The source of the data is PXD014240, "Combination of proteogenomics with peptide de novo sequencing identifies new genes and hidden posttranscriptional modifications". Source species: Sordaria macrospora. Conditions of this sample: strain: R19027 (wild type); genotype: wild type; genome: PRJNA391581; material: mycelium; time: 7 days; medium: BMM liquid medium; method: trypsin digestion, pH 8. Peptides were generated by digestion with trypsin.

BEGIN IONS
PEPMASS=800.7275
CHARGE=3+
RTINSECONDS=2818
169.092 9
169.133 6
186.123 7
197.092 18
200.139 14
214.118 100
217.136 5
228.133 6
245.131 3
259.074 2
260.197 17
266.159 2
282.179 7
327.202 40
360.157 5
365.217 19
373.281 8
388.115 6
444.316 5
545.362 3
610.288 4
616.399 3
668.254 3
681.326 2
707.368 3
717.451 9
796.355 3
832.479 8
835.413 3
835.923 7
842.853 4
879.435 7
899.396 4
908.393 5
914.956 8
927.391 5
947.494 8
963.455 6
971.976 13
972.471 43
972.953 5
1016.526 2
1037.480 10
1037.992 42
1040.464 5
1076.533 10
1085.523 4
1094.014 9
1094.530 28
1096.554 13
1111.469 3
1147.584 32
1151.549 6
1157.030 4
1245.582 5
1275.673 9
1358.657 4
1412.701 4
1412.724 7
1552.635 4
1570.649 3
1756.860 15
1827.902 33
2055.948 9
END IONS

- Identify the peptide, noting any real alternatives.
  VNLMDASGAEHKAEDDTATAILK
P(correct): 99%
Not ruled out: none

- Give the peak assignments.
  186.12 [a2] | 197.09 [b2-NH3] | 200.14 [KA internal] | 214.12 [b2] | 217.14 [LM-CO internal] | 228.13 [NL internal] | 245.13 [LM internal] | 260.20 [y2] | 266.16 [HK internal] | 327.20 [b3] | 360.16 [LMD internal] | 373.28 [y3] | 444.32 [y4] | 545.36 [y5] | 616.40 [y6] | 717.45 [y7] | 832.48 [y8] | 835.41 [y16++] | 947.49 [y9] | 963.46 [y19-NH3++] | 971.98 [y19++] | 1037.48 [y20++] | 1076.53 [y10] | 1085.52 [y21-NH3++] | 1094.01 [y21++] | 1147.58 [y11] | 1275.67 [y12] | 1412.72 [y13] | 1756.86 [y17] | 1827.90 [y18] | 2055.95 [y20-H2O]

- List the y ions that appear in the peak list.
  y2, y3, y4, y5, y6, y7, y8, y9, y10, y11, y12, y13, y16, y17, y18, y19, y20 and y21.

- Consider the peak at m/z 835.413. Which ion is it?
  What appears at m/z 835.413 is y16++, namely the last 16 residues (GAEHKAEDDTATAILK), charge 2+.

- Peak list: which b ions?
  b2 and b3.